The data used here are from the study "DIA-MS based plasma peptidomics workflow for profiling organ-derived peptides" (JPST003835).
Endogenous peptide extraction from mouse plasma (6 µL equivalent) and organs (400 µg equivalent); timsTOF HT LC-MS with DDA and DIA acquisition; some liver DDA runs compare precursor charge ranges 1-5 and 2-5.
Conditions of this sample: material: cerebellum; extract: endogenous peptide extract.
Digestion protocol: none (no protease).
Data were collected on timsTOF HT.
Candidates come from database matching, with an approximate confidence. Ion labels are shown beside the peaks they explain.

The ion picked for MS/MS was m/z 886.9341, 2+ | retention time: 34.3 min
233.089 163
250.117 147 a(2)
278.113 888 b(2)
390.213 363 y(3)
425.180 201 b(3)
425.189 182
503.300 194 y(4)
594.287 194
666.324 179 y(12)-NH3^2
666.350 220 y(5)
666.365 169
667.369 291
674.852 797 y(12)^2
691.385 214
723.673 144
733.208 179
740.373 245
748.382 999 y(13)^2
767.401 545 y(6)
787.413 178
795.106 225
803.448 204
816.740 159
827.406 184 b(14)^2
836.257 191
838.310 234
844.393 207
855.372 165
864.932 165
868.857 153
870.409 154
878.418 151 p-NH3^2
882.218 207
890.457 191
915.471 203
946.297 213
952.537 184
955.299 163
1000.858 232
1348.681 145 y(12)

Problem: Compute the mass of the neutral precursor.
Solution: 1771.854 Da. Working: subtract the proton mass 1.00728 from the m/z, then multiply by 2.

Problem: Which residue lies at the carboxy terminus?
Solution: T, threonine.

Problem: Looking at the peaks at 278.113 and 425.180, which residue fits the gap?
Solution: Observed difference: 147.067. Matching residue: phenylalanine (F). Residue mass: 147.068.

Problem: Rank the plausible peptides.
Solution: YNFPEGNALTYIRNT, firm

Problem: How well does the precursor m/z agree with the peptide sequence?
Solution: Error in ppm: +0.4 (calculated m/z 886.9338).

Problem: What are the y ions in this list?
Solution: y3, y4, y5, y6, y12 and y13.

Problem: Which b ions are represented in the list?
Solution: b2, b3 and b14.

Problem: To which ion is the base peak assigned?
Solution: m/z 748.382 is labelled y(13)^2, which refers to the last 13 residues (FPEGNALTYIRNT), charge 2+.